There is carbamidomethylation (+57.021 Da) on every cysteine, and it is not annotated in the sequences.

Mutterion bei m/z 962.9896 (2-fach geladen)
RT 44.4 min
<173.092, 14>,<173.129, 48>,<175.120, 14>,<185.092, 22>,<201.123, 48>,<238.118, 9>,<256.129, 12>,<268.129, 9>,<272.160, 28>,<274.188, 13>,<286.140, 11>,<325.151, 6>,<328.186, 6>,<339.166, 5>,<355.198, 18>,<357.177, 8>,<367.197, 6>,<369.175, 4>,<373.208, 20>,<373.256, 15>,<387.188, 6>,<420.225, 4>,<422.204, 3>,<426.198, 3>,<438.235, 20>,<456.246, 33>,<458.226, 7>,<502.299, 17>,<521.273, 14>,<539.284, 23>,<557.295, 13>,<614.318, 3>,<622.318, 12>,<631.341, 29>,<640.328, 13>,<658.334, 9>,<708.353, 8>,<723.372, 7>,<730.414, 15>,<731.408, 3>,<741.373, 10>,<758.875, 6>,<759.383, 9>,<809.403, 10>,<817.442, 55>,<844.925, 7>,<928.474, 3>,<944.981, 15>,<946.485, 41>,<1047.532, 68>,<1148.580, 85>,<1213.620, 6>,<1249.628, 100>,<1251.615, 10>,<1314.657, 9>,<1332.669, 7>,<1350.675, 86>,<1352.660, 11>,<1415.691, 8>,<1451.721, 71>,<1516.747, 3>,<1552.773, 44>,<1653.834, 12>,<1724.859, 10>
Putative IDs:
#1 SIATTTTTTTESVEEVVR: 0.99
Mods: none | Formula: C79H137N21O34 | Intensity explained: 73% | Species: Homo sapiens | Measured neutral mass: 1923.965 Da | Order not fixed by the main ion series: S1-I2
Identified fragments:
173.092 int AT
173.129 a2+
175.120 y1+
201.123 b2+
272.160 b3+
274.188 y2+
328.186 int EVV
355.198 b4-H2O+
373.208 b4+
373.256 y3+
456.246 b5-H2O+
502.299 y4+
557.295 b6-H2O+
614.318 y5-NH3+
631.341 y5+
730.414 y6+
759.383 b8-H2O+
817.442 y7+
928.474 y8-H2O+
946.485 y8+
1047.532 y9+
1148.580 y10+
1249.628 y11+
1332.669 y12-H2O+
1350.675 y12+
1451.721 y13+
1552.773 y14+
1724.859 y16+

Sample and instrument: The sample was taken from Homo sapiens. The data were collected using HCD fragmentation.